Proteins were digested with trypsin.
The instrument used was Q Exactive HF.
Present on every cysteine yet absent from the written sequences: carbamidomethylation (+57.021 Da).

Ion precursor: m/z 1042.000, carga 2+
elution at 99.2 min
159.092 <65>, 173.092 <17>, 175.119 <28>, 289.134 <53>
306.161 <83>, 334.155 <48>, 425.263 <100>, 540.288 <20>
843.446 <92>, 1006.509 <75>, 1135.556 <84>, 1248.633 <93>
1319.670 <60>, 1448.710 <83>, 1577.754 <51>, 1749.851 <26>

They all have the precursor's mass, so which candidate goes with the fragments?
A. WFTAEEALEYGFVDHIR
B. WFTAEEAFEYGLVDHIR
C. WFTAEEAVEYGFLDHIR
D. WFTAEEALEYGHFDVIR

A
Matched b and y ions by option: 12 for A, 9 for B, 9 for C and 10 for D.

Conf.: near certain
Peak labels: 175.12: y1; 425.26: y3; 540.29: y4; 843.45: y7; 1006.51: y8; 1135.56: y9; 1248.63: y10; 1319.67: y11; 1448.71: y12; 1577.75: y13; 1749.85: y15; 334.16: b2; 306.16: a2; 173.09: internal TA; 159.09: W immonium